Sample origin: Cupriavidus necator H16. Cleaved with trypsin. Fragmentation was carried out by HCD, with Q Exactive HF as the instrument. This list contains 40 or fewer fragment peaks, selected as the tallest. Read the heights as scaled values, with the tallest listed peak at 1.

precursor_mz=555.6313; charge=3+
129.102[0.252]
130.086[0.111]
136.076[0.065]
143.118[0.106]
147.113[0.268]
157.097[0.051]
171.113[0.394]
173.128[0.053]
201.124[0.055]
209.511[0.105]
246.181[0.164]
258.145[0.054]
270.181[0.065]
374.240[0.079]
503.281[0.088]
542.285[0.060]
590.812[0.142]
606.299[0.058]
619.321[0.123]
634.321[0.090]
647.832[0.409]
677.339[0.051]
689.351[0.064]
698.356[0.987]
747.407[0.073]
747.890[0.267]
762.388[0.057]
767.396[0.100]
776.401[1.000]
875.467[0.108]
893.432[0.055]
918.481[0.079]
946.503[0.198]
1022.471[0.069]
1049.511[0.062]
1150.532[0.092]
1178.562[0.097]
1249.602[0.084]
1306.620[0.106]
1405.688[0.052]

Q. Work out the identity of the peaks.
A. y1-H2O 129.102; y1-NH3 130.086; a2 143.118; y1 147.113; internal-GV 157.097; b2 171.113; internal-VT-CO 173.128; internal-VT 201.124; y2 246.181; internal-GVT 258.145; b3 270.181; y3 374.240; y4 503.281; y9(2+) 542.285; y10(2+) 590.812; y11(2+) 619.321; y5 634.321; y12(2+) 647.832; y13-H2O(2+) 689.351; y13(2+) 698.356; y6 747.407; y14(2+) 747.890; y15-H2O(2+) 767.396; y15(2+) 776.401; y7 875.467; b10 918.481; y8 946.503

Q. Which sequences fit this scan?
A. IGVTGGPHAQIMEQVK, 99%

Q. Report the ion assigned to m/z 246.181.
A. The ion at m/z 246.181 is y2, corresponding to the last 2 residues (VK), charge 1+.

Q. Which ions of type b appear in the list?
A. b2, b3 and b10.

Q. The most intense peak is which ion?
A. The signal at m/z 776.401 is annotated y15(2+): the last 15 residues (GVTGGPHAQIMEQVK), charge 2+.